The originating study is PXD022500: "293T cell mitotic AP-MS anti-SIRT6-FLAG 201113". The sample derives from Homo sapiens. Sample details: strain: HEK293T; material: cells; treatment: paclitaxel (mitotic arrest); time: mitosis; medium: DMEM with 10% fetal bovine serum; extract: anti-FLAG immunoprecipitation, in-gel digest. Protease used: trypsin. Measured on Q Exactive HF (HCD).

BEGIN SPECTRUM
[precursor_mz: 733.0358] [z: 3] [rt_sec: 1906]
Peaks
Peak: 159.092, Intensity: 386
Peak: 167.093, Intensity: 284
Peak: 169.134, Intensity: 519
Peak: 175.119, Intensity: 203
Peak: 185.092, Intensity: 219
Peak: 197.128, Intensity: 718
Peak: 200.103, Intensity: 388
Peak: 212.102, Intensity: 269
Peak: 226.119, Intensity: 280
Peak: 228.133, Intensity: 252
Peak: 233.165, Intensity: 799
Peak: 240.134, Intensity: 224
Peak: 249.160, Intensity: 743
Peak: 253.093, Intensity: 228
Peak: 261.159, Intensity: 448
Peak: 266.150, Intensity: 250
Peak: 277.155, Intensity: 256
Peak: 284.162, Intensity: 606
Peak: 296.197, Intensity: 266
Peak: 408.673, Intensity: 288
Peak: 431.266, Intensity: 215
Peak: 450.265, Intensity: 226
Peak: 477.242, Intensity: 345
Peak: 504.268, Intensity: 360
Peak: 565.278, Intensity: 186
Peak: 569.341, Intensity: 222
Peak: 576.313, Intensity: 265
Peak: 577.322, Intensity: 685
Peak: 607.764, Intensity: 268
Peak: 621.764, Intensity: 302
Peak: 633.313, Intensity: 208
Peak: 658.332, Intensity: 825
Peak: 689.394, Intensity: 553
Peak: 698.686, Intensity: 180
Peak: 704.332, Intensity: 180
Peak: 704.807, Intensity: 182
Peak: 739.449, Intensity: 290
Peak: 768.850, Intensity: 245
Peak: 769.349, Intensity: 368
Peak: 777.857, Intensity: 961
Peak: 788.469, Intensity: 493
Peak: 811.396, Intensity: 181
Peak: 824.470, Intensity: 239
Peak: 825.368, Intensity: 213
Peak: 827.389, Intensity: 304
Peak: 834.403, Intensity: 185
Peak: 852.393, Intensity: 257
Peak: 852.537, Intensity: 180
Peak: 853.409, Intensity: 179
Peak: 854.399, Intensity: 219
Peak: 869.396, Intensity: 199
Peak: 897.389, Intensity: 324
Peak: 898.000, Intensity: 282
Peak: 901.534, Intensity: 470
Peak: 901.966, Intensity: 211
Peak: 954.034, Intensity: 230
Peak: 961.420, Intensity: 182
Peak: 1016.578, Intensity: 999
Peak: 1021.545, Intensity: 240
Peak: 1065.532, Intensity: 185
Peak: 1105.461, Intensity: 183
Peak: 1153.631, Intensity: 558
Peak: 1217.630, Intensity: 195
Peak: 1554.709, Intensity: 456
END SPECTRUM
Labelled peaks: 233.165 (a2); 261.159 (b2); 266.150 (int(SPV-H2O)); 284.162 (int(SPV)); 296.197 (int(PVV)); 658.332 (y5); 768.850 (y12-H2O(2+)); 769.349 (y12-NH3(2+)); 777.857 (y12(2+)); 827.389 (y13(2+)); 1065.532 (y8); 1554.709 (y12)
Possible identities: {"FLSPVVPNYDNVH(+57.02)PNYHK": "40%"}